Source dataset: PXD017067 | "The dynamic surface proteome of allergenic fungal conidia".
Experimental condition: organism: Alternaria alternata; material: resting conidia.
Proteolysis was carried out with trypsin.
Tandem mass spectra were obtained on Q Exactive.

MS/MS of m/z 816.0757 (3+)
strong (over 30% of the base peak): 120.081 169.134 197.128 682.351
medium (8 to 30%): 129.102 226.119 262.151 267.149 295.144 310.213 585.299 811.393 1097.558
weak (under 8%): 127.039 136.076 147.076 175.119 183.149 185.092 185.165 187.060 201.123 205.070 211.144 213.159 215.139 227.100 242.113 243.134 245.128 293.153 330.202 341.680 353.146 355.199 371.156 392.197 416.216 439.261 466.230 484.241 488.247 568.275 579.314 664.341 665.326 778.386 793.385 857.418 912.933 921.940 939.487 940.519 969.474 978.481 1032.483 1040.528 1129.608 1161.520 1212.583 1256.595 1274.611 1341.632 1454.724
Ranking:
* FFPVLEGTTLEDGTKEPPPESR | very strong
Elemental formula: C110H168N26O37; Calculated mass: 2445.2064 Da; Share of listed intensity explained: 82%; Protein match: Tricalbin (CC77DRAFT_241785, A0A177DGH2); Protein positions: 573-594; Observed mass: 2445.205 Da; Stretches of unproven order: G7-T8, P19-E20
Fragment ions: Imm-F (120.081); int(PV-CO) (169.134); y1 (175.119); int(VL-CO) (185.165); int(PV) (197.128); int(VL) (213.159); int(TL) (215.139); int(EP) (227.100); int(LE) (243.134); int(FP) (245.128); y2 (262.151); a2 (267.149); y5²⁺ (293.153); b2 (295.144); int(PVL) (310.213); y6²⁺ (341.680); int(KEP) (355.199); b3 (392.197); int(GTKE) (416.216); y4 (488.247); y5-NH3 (568.275); y5 (585.299); y6-H2O (664.341); y6-NH3 (665.326); y6 (682.351); y14²⁺ (778.386); y7-H2O (793.385); y7 (811.393); y16²⁺ (857.418); y17-H2O²⁺ (912.933); y17²⁺ (921.940); y8 (939.487); y18-H2O²⁺ (969.474); y18²⁺ (978.481); y9 (1040.528); y10 (1097.558); y11 (1212.583); y12 (1341.632); y13 (1454.724)